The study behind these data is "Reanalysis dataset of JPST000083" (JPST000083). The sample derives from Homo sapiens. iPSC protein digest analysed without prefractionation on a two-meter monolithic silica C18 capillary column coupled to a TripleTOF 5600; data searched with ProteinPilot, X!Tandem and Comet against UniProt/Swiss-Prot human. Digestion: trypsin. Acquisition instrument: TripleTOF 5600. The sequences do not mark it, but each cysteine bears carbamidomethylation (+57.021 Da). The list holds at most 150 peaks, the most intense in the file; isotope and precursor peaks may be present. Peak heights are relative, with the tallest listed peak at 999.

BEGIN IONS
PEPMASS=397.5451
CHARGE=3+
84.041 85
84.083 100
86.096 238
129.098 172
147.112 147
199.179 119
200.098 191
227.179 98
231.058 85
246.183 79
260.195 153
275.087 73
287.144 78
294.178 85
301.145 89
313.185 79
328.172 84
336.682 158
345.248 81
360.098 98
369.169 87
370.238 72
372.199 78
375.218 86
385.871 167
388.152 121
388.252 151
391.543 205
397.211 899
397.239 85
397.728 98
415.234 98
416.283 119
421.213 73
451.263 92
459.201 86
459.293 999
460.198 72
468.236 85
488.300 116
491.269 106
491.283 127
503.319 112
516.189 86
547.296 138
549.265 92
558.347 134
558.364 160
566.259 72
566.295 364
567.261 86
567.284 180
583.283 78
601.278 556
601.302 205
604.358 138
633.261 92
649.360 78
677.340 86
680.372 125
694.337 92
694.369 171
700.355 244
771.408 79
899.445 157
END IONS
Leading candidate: NCIAQTSAVVK 0.90
Matched intensity: 13% | Cleavages seen: 7 of 10 | Residues whose order the peaks leave open: N1-A4
Explained peaks:
86.096	imm L/I
147.112	y1
246.183	y2
294.178	y6-NH3(2+)
345.248	y3
391.543	precursor-H2O(3+)
416.283	y4
459.201	b4
503.319	y5
604.358	y6